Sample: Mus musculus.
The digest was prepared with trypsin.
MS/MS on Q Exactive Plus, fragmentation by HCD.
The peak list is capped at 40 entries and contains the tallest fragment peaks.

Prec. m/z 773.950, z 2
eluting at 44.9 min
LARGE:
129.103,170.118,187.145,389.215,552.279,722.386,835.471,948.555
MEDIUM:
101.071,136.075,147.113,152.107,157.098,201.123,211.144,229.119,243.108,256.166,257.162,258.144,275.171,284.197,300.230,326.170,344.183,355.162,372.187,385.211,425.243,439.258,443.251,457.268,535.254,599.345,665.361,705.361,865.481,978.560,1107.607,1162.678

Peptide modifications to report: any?
Yes. Reportable: hydroxyisobutyrylation on K5.

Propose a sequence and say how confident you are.
GVVEK[+86.0368]LIGLYNQK
Assignment confidence: 90%

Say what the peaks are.
101.071 -> imm. Q, 129.103 -> a2, 136.075 -> imm. Y, 147.113 -> y1, 157.098 -> b2, 201.123 -> VE-CO internal, 229.119 -> VE internal, 243.108 -> NQ internal, 256.166 -> b3, 257.162 -> y2-H2O, 258.144 -> y2-NH3, 275.171 -> y2, 284.197 -> LIG internal, 326.170 -> EK[+86.0368]-H2O internal, 344.183 -> EK[+86.0368] internal, 372.187 -> y3-NH3, 385.211 -> b4, 389.215 -> y3, 425.243 -> VEK[+86.0368]-H2O internal, 439.258 -> EK[+86.0368]L-H2O internal, 443.251 -> VEK[+86.0368] internal, 457.268 -> EK[+86.0368]L internal, 535.254 -> y4-NH3, 552.279 -> y4, 599.345 -> b5, 665.361 -> y5, 705.361 -> y6-NH3, 722.386 -> y6, 835.471 -> y7, 948.555 -> y8, 1162.678 -> y9

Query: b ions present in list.
b2, b3, b4 and b5.

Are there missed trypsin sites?
Missed sites: 0.

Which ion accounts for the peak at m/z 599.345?
The ion b5 gives the peak at m/z 599.345; it corresponds to the first 5 residues (GVVEK), charge 1+.